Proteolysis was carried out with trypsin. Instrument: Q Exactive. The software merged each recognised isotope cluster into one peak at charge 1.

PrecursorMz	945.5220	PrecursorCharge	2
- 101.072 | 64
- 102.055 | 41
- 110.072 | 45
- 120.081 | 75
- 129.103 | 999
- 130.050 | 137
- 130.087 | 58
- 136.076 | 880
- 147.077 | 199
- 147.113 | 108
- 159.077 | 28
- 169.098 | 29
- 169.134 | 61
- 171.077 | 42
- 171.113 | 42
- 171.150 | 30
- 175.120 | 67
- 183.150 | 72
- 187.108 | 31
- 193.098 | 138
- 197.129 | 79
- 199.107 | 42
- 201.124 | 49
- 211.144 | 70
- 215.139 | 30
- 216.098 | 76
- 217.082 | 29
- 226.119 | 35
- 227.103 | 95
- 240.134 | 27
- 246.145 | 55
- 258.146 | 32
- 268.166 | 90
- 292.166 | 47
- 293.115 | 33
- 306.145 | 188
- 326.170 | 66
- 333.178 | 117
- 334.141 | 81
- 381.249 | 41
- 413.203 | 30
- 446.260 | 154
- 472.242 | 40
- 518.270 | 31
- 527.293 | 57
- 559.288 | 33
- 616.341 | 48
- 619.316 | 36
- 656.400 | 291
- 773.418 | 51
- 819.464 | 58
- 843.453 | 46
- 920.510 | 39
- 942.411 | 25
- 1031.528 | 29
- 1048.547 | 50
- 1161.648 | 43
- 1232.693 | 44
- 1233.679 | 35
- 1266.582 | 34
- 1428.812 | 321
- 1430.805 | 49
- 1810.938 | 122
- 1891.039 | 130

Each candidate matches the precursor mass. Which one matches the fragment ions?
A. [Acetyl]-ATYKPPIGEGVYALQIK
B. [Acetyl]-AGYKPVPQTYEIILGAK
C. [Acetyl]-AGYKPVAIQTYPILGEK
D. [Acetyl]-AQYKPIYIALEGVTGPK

Choice C ([Acetyl]-AGYKPVAIQTYPILGEK). b and y ions matched in the spectrum: 2 for A, 6 for B, 12 for C and 1 for D.

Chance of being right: 99%
Annotation:
| m/z | ion |
|---|---|
| 101.072 | imm(Q) |
| 102.055 | imm(E) |
| 129.103 | y1-H2O |
| 130.087 | y1-NH3 |
| 136.076 | imm(Y) |
| 147.113 | y1 |
| 169.134 | int(PV-CO) |
| 171.077 | b2 |
| 171.113 | int(VA) |
| 183.150 | int(PI-CO) |
| 197.129 | int(PV) |
| 211.144 | int(PI) |
| 258.146 | y2-H2O |
| 268.166 | int(PVA) |
| 292.166 | int(YK) |
| 306.145 | a3 |
| 333.178 | y3 |
| 334.141 | b3 |
| 381.249 | int(PVAI) |
| 446.260 | y4 |
| 527.293 | b10-H2O++ |
| 559.288 | b5 |
| 656.400 | y6 |
| 819.464 | y7 |
| 920.510 | y8 |
| 1161.648 | y10 |
| 1232.693 | y11 |
| 1428.812 | y13 |